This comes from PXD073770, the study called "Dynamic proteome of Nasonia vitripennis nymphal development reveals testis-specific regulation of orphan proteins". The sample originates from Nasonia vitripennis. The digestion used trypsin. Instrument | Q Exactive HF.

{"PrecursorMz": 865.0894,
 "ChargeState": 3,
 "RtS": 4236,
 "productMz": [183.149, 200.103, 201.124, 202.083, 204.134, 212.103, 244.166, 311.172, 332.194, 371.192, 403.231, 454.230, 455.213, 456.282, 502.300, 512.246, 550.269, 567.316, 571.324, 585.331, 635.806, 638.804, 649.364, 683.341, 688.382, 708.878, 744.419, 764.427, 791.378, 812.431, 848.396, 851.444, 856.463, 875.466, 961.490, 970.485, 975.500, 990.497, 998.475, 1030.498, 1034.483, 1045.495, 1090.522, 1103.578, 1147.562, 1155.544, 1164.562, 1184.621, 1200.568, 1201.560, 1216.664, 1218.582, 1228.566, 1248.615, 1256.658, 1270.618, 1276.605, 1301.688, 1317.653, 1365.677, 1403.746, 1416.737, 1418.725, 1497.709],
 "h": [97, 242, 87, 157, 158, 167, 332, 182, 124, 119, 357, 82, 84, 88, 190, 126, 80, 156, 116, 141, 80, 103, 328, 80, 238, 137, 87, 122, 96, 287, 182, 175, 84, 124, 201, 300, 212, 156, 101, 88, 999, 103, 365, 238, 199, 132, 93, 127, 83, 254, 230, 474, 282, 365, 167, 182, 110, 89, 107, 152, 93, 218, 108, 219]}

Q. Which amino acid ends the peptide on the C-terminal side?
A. Lysine (K)

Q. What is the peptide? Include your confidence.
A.
1) GLKEM[Oxidation]C[Carbamidomethyl]LLSNNVQDYYFVAQGK (99%)

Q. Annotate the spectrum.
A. 204.134 (y2+) | 332.194 (y3+) | 403.231 (y4+) | 502.300 (y5+) | 638.804 (b11++) | 649.364 (y6+) | 812.431 (y7+) | 848.396 (b7+) | 961.490 (b8+) | 975.500 (y8+) | 1090.522 (y9+) | 1200.568 (y10-H2O+) | 1201.560 (y10-NH3+) | 1218.582 (y10+) | 1248.615 (a11+) | 1276.605 (b11+) | 1317.653 (y11+)

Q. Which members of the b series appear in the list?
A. b7, b8 and b11.